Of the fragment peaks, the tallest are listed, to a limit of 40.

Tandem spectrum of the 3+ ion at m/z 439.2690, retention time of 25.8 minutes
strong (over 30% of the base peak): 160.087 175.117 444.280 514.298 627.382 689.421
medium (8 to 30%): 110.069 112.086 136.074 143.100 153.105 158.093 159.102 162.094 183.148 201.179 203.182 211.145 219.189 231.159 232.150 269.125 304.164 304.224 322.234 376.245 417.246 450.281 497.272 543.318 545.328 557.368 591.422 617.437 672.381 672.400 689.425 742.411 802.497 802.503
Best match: [iTRAQ8plex]-RLDLPIER
Estimated probability: 0.99
Molecular formula: C51[13C]7H102N17[15N]O16
Share of listed intensity explained: 48%
Bonds covered: 7 of 7
From protein: CTP synthase 1 (Ctps1, P70698)
Position in protein: 269-276
Annotated peaks: y1 (175.117) | y4 (514.298) | y5 (627.382) | b3 (689.425) | internal LP-28 (183.148) | b3-17 (672.400) | b4 (802.503) | b1^2 (231.159) | b5^2 (450.281) | y3 (417.246) | y1-17 (158.093) | internal LP (211.145) | y4-17 (497.272) | b2-17 (557.368) | y6 (742.411) | imm(R-17) (112.086) | y2 (304.164)

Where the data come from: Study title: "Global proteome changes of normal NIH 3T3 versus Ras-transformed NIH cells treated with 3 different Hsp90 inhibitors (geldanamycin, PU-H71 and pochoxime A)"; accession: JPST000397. Material from Mus musculus was analysed. Recorded for this sample: material: cultured fibroblast cells; time: 24 h treatment; medium: DMEM with 10% fetal bovine serum; mixed in run: normal NIH-3T3 and Ras-transformed NIH-3T3 cells treated with vehicle (DMSO), geldanamycin, PU-H71 or pochoxime A. The protease used was trypsin. Instrument for these spectra: TripleTOF 5600.